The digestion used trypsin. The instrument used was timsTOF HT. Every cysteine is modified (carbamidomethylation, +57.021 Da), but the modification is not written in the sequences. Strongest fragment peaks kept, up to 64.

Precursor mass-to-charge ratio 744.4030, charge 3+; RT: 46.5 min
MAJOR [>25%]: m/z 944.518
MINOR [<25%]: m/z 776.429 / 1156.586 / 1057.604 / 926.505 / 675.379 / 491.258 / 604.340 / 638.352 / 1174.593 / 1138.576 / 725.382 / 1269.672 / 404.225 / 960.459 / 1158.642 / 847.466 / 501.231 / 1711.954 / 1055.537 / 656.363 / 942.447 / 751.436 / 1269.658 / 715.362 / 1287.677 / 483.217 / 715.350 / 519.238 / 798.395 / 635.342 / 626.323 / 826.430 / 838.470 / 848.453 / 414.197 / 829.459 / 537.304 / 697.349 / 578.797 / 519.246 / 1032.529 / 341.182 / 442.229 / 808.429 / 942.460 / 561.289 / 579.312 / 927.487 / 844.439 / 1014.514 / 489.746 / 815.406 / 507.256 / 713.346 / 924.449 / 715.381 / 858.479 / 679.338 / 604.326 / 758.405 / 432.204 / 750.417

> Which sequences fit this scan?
{"AASTTSPVTGSITIPATALSGATR": "almost certain, 99%"}

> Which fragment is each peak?
m/z 341.182: internal-PATA
m/z 404.225: y4+
m/z 414.197: b5-H2O+
m/z 432.204: b5+
m/z 442.229: internal-PVTGS
m/z 491.258: y5+
m/z 501.231: b6-H2O+
m/z 519.238: b6+
m/z 604.340: y6+
m/z 675.379: y7+
m/z 697.349: b8-H2O+
m/z 715.362: b8+
m/z 750.417: y16-NH3++
m/z 758.405: y8-H2O+
m/z 776.429: y8+
m/z 798.395: b9-H2O+
m/z 829.459: y9-H2O+
m/z 847.466: y9+
m/z 926.505: y10-H2O+
m/z 927.487: y10-NH3+
m/z 942.447: b11-H2O+
m/z 944.518: y10+
m/z 960.459: b11+
m/z 1055.537: b12-H2O+
m/z 1057.604: y11+
m/z 1156.586: b13-H2O+
m/z 1158.642: y12+
m/z 1174.593: b13+
m/z 1269.672: b14-H2O+
m/z 1287.677: b14+

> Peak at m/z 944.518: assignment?
What appears at m/z 944.518 is y10+, namely the last 10 residues (PATALSGATR), charge 1+.

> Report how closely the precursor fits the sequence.
Computed m/z 744.4008, giving +3.0 ppm error.

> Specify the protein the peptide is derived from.
T9SS C-terminal target domain-containing protein (D1632_11050, A0A3M7LD22), residues 837 to 860 (shared; other genes: 1).

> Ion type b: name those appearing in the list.
b5, b6, b8, b11, b13 and b14.